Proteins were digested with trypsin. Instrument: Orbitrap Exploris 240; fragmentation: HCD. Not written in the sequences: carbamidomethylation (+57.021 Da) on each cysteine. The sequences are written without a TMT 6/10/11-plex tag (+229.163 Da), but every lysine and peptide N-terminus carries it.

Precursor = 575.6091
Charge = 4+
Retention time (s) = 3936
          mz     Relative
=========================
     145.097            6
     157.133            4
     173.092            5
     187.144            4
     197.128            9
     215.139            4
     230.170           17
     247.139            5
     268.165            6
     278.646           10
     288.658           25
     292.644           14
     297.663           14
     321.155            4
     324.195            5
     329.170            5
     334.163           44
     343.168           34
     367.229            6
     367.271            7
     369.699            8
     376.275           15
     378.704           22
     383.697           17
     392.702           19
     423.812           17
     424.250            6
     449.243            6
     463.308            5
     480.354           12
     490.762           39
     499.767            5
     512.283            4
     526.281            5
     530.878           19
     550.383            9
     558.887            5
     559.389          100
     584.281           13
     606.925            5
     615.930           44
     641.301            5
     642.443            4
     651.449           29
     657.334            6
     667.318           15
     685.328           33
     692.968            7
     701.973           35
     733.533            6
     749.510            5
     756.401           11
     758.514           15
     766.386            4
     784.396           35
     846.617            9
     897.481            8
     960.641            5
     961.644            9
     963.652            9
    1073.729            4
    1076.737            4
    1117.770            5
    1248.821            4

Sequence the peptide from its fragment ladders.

The precursor sits at m/z 575.6091 with charge 4+, so the neutral mass is 2298.407 Da.

y ions read from the C-terminal end; the starting point is water plus a proton (19.018):
y1 376.275: +357.257 = K(+229.16)
y2 733.533: +357.258 = K(+229.16)
y3 846.617: +113.084 = L/I
y? 1117.770: +271.153 = a stretch that the mass alone does not identify
Remaining mass between the last y ion and MH+: 1181.64 = a stretch that the mass alone does not identify

We read the b series from the N-terminus, starting from a proton (1.007):
b1 367.229: +366.222 = H with the terminal +229.16
b2 424.250: +57.021 = G
b3 584.281: +160.031 = C(+57.02)
b4 685.328: +101.047 = T
b5 784.396: +99.068 = V
b6 897.481: +113.085 = L/I

Given the precursor mass, the b ion at 897.481 and the y ion at 1117.770 break bonds that are 285.17 apart: a stretch that the mass alone does not identify

These steps get as far as HGCTVL[285.17 Da][271.153 Da]LKK, leaving the gaps open. L is written for L/I.

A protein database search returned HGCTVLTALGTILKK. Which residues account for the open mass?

285.17 Da is TAL, whose residues add up to 285.169.
271.153 Da is GTI, whose residues add up to 271.153.
The peptide's calculated mass is 2298.407 Da.

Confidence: 0.99
Labelled peaks: internal TA-28 at 145.097 | internal TA at 173.092 | internal LT-28 at 187.144 | internal LT-18 at 197.128 | internal LT at 215.139 | intact tag at 230.170 | b3(2+) at 292.644 | b4-18(2+) at 334.163 | b4(2+) at 343.168 | b1 at 367.229 | y2(2+) at 367.271 | y1 at 376.275 | b5-18(2+) at 383.697 | b5(2+) at 392.702 | y3(2+) at 423.812 | b2 at 424.250 | b6(2+) at 449.243 | y4(2+) at 480.354 | b7-18(2+) at 490.762 | b7(2+) at 499.767 | b8-18(2+) at 526.281 | y5(2+) at 530.878 | y6-18(2+) at 550.383 | y6(2+) at 559.389 | b3 at 584.281 | y7-18(2+) at 606.925 | y7(2+) at 615.930 | y8-18(2+) at 642.443 | y8(2+) at 651.449 | a4 at 657.334 | b4-18 at 667.318 | b4 at 685.328 | y9-18(2+) at 692.968 | y9(2+) at 701.973 | y2 at 733.533 | y10-18(2+) at 749.510 | a5 at 756.401 | y10(2+) at 758.514 | b5-18 at 766.386 | b5 at 784.396 | y3 at 846.617 | b6 at 897.481 | y6 at 1117.770